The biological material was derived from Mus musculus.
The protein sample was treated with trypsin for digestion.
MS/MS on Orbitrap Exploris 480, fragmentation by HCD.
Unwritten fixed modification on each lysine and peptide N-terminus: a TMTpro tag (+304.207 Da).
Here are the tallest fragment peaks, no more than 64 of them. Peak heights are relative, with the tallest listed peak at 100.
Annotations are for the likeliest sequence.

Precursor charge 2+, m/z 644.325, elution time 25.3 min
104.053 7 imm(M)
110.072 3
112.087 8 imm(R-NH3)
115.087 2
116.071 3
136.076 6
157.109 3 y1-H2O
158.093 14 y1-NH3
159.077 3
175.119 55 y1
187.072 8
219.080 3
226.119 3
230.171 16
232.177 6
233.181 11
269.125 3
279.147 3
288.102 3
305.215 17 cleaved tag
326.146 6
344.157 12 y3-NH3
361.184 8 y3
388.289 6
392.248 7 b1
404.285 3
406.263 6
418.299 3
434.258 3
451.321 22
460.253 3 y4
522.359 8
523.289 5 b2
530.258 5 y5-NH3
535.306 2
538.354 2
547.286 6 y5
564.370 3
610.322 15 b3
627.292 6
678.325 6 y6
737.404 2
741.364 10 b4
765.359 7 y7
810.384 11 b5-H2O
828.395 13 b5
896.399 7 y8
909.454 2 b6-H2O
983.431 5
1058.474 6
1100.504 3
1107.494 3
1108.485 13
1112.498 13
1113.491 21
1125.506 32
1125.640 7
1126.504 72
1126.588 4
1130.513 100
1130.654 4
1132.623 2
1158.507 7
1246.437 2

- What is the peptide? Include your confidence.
  SMSMSVGER
Confidence: very strong, 99%
Other possibilities: none found